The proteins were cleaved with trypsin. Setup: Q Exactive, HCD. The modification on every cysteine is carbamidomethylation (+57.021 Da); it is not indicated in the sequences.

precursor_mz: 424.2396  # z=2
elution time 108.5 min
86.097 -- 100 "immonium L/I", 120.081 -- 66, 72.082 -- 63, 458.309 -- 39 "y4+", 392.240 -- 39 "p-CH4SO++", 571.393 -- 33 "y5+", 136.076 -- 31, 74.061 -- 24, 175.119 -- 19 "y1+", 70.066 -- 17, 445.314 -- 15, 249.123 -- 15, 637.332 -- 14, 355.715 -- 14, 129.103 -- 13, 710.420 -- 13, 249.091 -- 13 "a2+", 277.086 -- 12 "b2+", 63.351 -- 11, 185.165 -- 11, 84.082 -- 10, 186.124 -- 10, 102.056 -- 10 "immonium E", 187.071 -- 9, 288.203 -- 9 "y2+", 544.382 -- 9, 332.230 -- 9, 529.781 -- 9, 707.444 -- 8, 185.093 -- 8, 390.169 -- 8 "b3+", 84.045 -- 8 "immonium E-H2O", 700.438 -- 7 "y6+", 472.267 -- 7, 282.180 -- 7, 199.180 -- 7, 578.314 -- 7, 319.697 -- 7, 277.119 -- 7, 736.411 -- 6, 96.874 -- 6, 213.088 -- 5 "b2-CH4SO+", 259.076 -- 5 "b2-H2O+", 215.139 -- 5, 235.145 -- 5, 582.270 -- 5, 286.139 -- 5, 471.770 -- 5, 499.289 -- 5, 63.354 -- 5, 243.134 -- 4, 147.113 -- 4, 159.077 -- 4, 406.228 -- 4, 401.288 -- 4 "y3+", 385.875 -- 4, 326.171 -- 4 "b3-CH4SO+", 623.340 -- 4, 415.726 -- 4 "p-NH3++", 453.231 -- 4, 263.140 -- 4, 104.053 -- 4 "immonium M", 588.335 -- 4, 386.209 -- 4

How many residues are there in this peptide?
Residues: 7.

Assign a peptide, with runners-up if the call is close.
M[Oxidation]ELGLIR
Confidence: 0.99

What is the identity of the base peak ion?
Identity of m/z 86.097: immonium L/I - the immonium ion of leucine or isoleucine.

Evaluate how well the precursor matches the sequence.
theoretical_mz=424.2389; error=+1.6 ppm.

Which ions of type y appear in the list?
y1, y2, y3, y4, y5 and y6.